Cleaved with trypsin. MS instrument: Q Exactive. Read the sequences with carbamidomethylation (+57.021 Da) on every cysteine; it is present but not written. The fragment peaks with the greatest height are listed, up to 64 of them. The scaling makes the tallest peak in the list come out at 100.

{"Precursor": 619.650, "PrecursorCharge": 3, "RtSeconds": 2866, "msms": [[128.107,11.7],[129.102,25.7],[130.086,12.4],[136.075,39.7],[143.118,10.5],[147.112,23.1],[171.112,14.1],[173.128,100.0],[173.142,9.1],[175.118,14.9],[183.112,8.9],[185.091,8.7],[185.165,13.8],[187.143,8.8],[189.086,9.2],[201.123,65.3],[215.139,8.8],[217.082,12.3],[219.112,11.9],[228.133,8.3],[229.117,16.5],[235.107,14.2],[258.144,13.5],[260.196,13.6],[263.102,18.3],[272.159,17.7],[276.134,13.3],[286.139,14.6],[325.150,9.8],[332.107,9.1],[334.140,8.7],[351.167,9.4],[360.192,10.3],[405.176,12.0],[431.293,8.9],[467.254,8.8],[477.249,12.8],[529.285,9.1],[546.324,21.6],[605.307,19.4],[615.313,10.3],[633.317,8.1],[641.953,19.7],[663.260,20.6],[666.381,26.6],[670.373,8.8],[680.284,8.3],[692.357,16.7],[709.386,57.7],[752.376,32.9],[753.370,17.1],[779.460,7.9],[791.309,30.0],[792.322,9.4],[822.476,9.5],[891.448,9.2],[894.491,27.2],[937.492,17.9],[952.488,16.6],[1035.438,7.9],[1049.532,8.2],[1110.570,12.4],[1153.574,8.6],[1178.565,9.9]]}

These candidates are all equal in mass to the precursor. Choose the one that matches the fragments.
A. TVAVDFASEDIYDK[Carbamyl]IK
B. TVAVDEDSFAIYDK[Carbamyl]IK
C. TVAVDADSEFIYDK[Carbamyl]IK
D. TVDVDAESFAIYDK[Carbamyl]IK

Select A (TVAVDFASEDIYDK[Carbamyl]IK). Matched b and y fragment ions: 11 for A, 8 for B, 8 for C and 7 for D.

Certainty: fairly high
What each peak is: 173.128: a2, 201.123: b2, 709.386: y5, 136.075: Imm-Y, 129.102: y1-H2O, 147.112: y1, 546.324: y4, 263.102: int. DF, 937.492: y7, 272.159: b3, 692.357: y5-NH3, 229.117: int. DI, 286.139: int. AVD, 235.107: int. DF-CO, 171.112: int. VA, 260.196: y2, 130.086: y1-NH3, 217.082: int. SE, 219.112: int. FA, 143.118: int. VA-CO, 615.313: b6-H2O, 822.476: y6, 189.086: int. SE-CO, 332.107: int. SED, 183.112: b2-H2O, 431.293: y3, 334.140: int. DFA, 1153.574: y9, 633.317: b6